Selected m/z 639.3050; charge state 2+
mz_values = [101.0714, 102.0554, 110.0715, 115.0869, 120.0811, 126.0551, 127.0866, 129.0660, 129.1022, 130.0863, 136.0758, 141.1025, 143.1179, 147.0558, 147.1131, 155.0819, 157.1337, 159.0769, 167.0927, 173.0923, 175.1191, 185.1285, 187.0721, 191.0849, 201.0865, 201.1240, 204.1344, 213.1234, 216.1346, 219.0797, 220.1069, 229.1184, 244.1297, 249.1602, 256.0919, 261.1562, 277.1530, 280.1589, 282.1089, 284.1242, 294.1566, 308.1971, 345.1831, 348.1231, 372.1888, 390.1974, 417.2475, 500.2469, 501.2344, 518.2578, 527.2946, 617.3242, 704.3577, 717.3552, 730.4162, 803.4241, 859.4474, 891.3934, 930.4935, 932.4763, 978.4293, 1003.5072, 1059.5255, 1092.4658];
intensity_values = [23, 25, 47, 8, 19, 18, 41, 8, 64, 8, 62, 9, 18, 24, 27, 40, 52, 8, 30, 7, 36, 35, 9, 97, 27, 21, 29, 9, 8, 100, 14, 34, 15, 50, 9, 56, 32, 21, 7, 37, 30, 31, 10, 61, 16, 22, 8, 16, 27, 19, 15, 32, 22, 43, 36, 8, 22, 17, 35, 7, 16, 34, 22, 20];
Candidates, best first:
1) M[+15.9949]AEAELVQE[+57.0215]GK | likely, 65%
2) something unlisted | long shot, 35%
Neutral mass: 1276.595 Da
Fragment ions:
* 101.0714 = immonium Q
* 102.0554 = immonium E
* 129.1022 = y1-H2O
* 130.0863 = y1-NH3
* 147.1131 = y1
* 155.0819 = b2-CH4SO
* 191.0849 = a2
* 204.1344 = y2
* 219.0797 = b2
* 284.1242 = b3-CH4SO
* 348.1231 = b3
* 372.1888 = y3-H2O
* 390.1974 = y3
* 500.2469 = y4-H2O
* 501.2344 = y4-NH3
* 518.2578 = y4
* 617.3242 = y5
* 730.4162 = y6
* 859.4474 = y7
* 930.4935 = y8
* 1059.5255 = y9

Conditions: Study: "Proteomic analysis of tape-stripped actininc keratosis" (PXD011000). The specimen is from Homo sapiens. The proteins underwent trypsin digestion. Instrument: Q Exactive, HCD.